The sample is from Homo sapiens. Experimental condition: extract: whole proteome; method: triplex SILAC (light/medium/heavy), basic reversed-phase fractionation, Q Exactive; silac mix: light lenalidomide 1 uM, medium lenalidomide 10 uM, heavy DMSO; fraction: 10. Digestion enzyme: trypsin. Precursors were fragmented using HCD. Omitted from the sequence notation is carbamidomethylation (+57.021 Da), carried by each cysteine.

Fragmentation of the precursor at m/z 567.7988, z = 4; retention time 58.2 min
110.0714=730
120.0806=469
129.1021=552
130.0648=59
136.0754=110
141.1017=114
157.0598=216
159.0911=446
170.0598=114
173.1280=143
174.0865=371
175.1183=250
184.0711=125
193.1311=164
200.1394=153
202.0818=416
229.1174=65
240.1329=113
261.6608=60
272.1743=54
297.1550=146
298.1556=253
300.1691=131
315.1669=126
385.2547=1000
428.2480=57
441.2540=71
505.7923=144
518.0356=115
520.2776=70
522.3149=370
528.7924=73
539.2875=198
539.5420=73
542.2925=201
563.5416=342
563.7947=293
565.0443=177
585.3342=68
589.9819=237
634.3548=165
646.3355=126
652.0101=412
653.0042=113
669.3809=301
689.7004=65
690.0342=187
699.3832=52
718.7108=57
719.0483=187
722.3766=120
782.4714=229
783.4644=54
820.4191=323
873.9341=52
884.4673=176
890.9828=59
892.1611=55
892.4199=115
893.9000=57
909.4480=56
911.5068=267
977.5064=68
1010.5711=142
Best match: NSIWKNEEEKVEIFHPLR, probability 99%
Modified residues: none; Theoretical neutral mass: 2267.1699 Da; Intensity explained: 69%; Bonds covered: 13 of 17; Observed mass: 2267.166 Da; Order taken from the database: N6-E8, E9-K10, P16-L17
Interpreted peaks: 175.1183 [y(1)], 385.2547 [y(3)], 193.1311 [y(3)^2], 522.3149 [y(4)], 261.6608 [y(4)^2], 669.3809 [y(5)], 782.4714 [y(6)], 911.5068 [y(7)], 1010.5711 [y(8)], 505.7923 [y(8)^2], 634.3548 [y(10)^2], 820.4191 [y(13)^2], 884.4673 [y(14)^2], 589.9819 [y(14)^3], 977.5064 [y(15)^2], 652.0101 [y(15)^3], 689.7004 [y(16)^3], 718.7108 [y(17)^3], 539.2875 [y(17)^4], 202.0818 [b(2)], 315.1669 [b(3)], 873.9341 [b(14)^2], 184.0711 [b(2)-18], 297.1550 [b(3)-18], 174.0865 [a(2)], 563.5416 [parent-17^4], 229.1174 [internal-VE], 272.1743 [internal-IW-28], 300.1691 [internal-IW], 110.0714 [imm(H)], 120.0806 [imm(F)], 159.0911 [imm(W)], 539.5420 [y(17)^4 iso1], 563.7947 [parent-17^4 iso1]